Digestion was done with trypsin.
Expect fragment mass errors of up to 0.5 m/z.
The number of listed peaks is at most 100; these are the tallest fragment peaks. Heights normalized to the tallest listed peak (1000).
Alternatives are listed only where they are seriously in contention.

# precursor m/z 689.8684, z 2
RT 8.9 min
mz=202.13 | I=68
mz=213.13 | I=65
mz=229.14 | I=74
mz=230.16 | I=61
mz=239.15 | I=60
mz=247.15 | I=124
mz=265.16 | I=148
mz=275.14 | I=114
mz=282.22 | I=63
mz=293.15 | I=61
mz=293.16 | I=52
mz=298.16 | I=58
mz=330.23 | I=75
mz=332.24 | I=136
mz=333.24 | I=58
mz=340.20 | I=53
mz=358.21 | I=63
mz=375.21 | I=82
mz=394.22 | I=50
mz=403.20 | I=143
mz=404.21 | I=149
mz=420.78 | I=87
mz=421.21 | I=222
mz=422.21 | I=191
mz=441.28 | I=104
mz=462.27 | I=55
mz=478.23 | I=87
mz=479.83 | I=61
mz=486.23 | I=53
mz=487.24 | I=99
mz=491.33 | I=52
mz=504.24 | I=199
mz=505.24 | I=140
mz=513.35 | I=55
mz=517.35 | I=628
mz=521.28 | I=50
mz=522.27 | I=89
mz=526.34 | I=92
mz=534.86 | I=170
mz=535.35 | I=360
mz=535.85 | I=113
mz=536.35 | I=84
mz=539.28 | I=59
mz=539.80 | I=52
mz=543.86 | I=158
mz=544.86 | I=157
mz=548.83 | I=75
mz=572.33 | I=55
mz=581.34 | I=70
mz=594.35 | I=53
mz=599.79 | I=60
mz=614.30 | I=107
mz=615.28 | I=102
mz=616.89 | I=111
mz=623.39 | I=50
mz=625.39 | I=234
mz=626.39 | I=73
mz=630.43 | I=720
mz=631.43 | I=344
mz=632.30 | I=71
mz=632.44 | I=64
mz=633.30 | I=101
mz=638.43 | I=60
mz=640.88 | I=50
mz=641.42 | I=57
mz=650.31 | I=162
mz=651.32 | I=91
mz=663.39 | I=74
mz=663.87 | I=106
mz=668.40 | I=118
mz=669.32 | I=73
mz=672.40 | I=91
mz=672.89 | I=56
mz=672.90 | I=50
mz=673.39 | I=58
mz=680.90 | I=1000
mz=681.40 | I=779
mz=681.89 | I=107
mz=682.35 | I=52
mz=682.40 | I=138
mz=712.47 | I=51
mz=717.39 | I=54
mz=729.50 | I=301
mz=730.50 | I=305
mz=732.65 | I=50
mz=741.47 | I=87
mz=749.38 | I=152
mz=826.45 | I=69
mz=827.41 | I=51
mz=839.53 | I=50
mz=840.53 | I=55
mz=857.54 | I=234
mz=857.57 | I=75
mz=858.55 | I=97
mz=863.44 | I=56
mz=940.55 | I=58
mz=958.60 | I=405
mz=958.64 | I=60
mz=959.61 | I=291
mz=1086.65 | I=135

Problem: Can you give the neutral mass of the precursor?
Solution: Using (m/z − 1.00728) × 2, the mass is 1377.722 Da.

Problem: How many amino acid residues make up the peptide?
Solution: Peptide length = 11 residues.

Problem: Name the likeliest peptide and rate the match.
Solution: {"EYQTQVLK(+57.02)NAK": 0.90}

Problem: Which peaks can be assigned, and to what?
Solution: {"265.16": "a2", "275.14": "b2-H2O", "293.15": "b2", "332.24": "y3", "403.20": "b3-H2O", "404.21": "b3-NH3", "421.21": "b3", "479.83": "y8^2", "504.24": "b4-H2O", "517.35": "y4", "522.27": "b4", "543.86": "y9^2", "625.39": "y10^2", "630.43": "y5", "631.43": "y5 M+1", "633.30": "b5-NH3", "650.31": "b5", "651.32": "b5 M+1", "680.90": "p-H2O^2", "712.47": "y6-NH3", "729.50": "y6", "749.38": "b6", "839.53": "y7-H2O", "840.53": "y7-NH3", "857.54": "y7", "940.55": "y8-H2O", "958.60": "y8", "1086.65": "y9"}

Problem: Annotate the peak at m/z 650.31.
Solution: m/z: 650.31 | Ion: b5 | Description: the first 5 residues (EYQTQ), charge 1+

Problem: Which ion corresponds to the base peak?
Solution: m/z 680.90 corresponds to p-H2O^2, i.e. the whole peptide after loss of water.